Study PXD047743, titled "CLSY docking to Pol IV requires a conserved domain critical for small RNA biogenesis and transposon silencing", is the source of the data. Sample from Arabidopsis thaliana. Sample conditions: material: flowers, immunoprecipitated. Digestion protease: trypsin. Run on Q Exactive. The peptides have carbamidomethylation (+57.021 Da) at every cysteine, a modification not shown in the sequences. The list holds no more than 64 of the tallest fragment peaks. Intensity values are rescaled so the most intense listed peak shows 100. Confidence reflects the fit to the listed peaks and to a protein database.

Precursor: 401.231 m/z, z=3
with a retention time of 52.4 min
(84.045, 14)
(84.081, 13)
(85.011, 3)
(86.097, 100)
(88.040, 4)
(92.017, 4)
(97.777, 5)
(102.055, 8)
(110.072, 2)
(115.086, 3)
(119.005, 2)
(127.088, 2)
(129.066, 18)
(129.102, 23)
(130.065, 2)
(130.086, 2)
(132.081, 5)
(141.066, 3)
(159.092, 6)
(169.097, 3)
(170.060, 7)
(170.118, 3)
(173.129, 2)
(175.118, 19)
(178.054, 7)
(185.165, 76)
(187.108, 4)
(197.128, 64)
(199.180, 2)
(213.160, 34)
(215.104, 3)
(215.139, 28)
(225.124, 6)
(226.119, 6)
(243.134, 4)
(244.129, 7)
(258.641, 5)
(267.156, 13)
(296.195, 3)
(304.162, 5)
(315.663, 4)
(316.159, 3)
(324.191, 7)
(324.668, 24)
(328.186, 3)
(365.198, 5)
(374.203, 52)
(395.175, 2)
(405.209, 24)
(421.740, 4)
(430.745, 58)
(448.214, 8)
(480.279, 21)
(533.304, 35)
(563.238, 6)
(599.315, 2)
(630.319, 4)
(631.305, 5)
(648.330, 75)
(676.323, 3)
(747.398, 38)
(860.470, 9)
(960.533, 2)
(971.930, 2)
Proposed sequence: EIVLVDKTER (0.99)
Formula: C52H92N14O18
Calculated monoisotopic mass: 1200.6714 Da
Bonds covered: 8 of 9
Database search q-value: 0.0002
Neutral mass: 1200.671 Da
Annotated peaks: 86.10 is immonium L/I; 185.17 is IV-CO internal; 648.33 is y5; 430.75 is y7++; 374.20 is y6++; 747.40 is y6; 533.30 is y4; 213.16 is IV internal; 215.14 is a2; 324.67 is y5++; 405.21 is y3; 480.28 is y8++; 175.12 is y1; 84.05 is immonium E-H2O; 267.16 is y4++; 84.08 is immonium K-NH3; 102.06 is a1; 324.19 is b3-H2O; 244.13 is DK internal; 225.12 is b2-H2O; 365.20 is y6-H2O++; 304.16 is y2; 631.31 is y5-NH3; 258.64 is y4-NH3++; 421.74 is y7-H2O++; 187.11 is VD-CO internal; 243.13 is b2; 630.32 is y5-H2O; 88.04 is immonium D; 315.66 is y5-H2O++; 328.19 is LVD internal; 316.16 is y5-NH3++; 215.10 is VD internal